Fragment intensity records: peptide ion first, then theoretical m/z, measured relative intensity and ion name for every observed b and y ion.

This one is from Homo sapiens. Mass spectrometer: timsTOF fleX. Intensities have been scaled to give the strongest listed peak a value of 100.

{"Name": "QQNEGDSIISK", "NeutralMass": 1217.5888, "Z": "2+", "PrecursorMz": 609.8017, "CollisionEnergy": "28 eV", "m_z": [547.345, 662.372, 719.393, 848.436, 962.479], "abundance": [100, 20, 77, 96, 83], "ion": ["y5", "y6", "y7", "y8", "y9"]}

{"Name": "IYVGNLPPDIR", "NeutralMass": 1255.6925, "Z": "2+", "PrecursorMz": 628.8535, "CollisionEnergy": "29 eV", "m_z": [277.155, 288.203, 403.230, 500.283, 547.287, 597.336, 660.372, 710.420, 824.462, 881.484, 969.504, 980.552, 1143.616], "abundance": [77, 25, 48, 63, 51, 65, 58, 54, 55, 100, 12, 45, 63], "ion": ["b2", "y2", "y3", "y4", "b5", "y5", "b6", "y6", "y7", "y8", "b9", "y9", "y10"]}

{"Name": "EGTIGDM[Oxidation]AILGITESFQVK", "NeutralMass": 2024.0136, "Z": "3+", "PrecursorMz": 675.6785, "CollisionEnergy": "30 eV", "m_z": [374.240, 521.308, 608.340, 617.856, 720.287, 737.383, 791.324, 838.430, 869.458, 904.408, 951.515, 1008.536, 1121.620, 1187.598], "abundance": [32, 68, 46, 12, 29, 55, 79, 58, 100, 51, 83, 57, 14, 28], "ion": ["y3", "y4", "y5", "y11++", "b7", "y6", "b8", "y7", "y16++", "b9", "y8", "y9", "y10", "b12"]}

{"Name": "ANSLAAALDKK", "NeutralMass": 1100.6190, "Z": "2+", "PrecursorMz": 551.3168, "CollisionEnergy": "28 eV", "m_z": [273.119, 386.203, 390.235, 457.241, 503.319, 528.278, 574.356, 599.315, 645.393, 716.430, 827.426, 829.514, 916.546, 1030.589], "abundance": [81, 67, 51, 48, 61, 49, 45, 9, 69, 100, 60, 89, 42, 22], "ion": ["b3", "b4", "y3", "b5", "y4", "b6", "y5", "b7", "y6", "y7", "b9", "y8", "y9", "y10"]}

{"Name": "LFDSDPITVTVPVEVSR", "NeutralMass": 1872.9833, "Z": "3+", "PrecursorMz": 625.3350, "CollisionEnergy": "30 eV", "m_z": [343.695, 361.219, 376.187, 393.229, 490.262, 578.246, 589.330, 648.880, 675.298, 686.383, 785.452, 788.383, 886.499, 889.430, 985.568, 988.499, 1086.615, 1089.546], "abundance": [19, 20, 7, 28, 6, 13, 2, 14, 18, 100, 21, 20, 19, 23, 17, 3, 16, 15], "ion": ["y6++", "y3", "b3", "y7++", "y4", "b5", "y5", "y12++", "b6", "y6", "y7", "b7", "y8", "b8", "y9", "b9", "y10", "b10"]}

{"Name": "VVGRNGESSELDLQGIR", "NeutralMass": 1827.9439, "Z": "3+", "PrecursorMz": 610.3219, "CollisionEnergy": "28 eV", "m_z": [345.224, 473.283, 583.331, 586.367, 701.394, 814.478, 943.521, 1243.591, 1484.734], "abundance": [100, 59, 86, 51, 53, 38, 58, 11, 11], "ion": ["y3", "y4", "b6", "y5", "y6", "y7", "y8", "b12", "b14"]}

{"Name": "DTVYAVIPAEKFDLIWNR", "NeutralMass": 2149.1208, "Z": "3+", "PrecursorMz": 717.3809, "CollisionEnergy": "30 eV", "m_z": [316.150, 475.241, 479.214, 550.251, 588.325, 649.319, 694.870, 751.412, 800.946, 816.436, 836.464, 917.996, 963.505, 1091.600], "abundance": [54, 6, 44, 51, 31, 31, 47, 100, 42, 34, 38, 23, 36, 18], "ion": ["b3", "y3", "b4", "b5", "y4", "b6", "y11++", "y12++", "y13++", "y6", "y14++", "y15++", "y7", "y8"]}

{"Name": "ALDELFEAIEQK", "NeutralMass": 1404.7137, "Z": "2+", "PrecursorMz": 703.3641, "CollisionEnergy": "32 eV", "m_z": [429.198, 517.298, 542.282, 588.335, 717.378, 864.446, 889.430, 977.530, 1002.514, 1106.573, 1221.600], "abundance": [19, 60, 40, 100, 48, 25, 9, 48, 32, 62, 8], "ion": ["b4", "y4", "b5", "y5", "y6", "y7", "b8", "y8", "b9", "y9", "y10"]}

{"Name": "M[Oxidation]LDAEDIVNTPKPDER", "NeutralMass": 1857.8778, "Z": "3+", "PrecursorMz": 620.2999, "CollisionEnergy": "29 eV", "m_z": [304.162, 322.672, 376.154, 421.722, 447.191, 478.743, 516.241, 528.278, 576.233, 584.820, 642.333, 644.336, 691.260, 706.854, 741.389, 742.373, 778.369, 799.886, 842.437, 856.429, 956.480, 1055.548, 1283.659], "abundance": [30, 4, 22, 40, 20, 31, 16, 26, 18, 26, 31, 9, 4, 22, 25, 39, 42, 100, 21, 18, 19, 13, 17], "ion": ["y2", "y5++", "b3", "y7++", "b4", "y8++", "y4", "y9++", "b5", "y10++", "y11++", "y5", "b6", "y12++", "y6", "y13++", "b14++", "y14++", "y7", "y15++", "y8", "y9", "y11"]}

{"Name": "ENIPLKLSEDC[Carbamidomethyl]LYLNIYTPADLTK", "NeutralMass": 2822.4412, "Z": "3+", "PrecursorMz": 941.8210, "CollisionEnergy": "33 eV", "m_z": [357.177, 624.845, 644.361, 745.409, 788.390, 895.525, 901.953, 908.472, 958.495, 1021.556, 1040.027, 1135.599, 1232.109, 1575.772], "abundance": [41, 88, 10, 36, 67, 93, 27, 100, 72, 42, 62, 57, 51, 31], "ion": ["b3", "y11++", "y6", "y7", "b13++", "b8", "b15++", "y8", "b16++", "y9", "b17++", "y10", "b21++", "b13"]}

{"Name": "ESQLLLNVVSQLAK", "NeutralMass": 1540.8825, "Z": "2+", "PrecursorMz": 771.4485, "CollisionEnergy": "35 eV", "m_z": [331.234, 345.140, 458.225, 459.293, 546.325, 571.309, 645.393, 684.393, 744.461, 798.436, 858.504, 897.504, 971.588, 996.572, 1083.604, 1084.672, 1197.757], "abundance": [73, 61, 100, 65, 61, 26, 62, 16, 26, 70, 69, 52, 46, 14, 80, 41, 31], "ion": ["y3", "b3", "b4", "y4", "y5", "b5", "y6", "b6", "y7", "b7", "y8", "b8", "y9", "b9", "b10", "y10", "y11"]}

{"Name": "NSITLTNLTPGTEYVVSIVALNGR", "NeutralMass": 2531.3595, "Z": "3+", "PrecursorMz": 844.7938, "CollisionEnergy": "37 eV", "m_z": [315.166, 346.183, 416.214, 459.267, 529.298, 530.305, 595.848, 629.373, 630.346, 742.457, 744.389, 787.930, 829.489, 838.454, 857.473, 928.557, 952.018, 958.520, 1002.542, 1027.626, 1059.084, 1190.689, 1213.642, 1319.732, 1342.685, 1505.748, 1574.854], "abundance": [37, 17, 22, 35, 58, 53, 46, 100, 17, 28, 48, 81, 63, 49, 27, 35, 29, 43, 34, 18, 23, 13, 28, 6, 27, 6, 7], "ion": ["b3", "y3", "b4", "y4", "b5", "y5", "y11++", "y6", "b6", "y7", "b7", "y15++", "y8", "y16++", "b8", "y9", "y18++", "b9", "y19++", "y10", "y20++", "y11", "b12", "y12", "b13", "b14", "y15"]}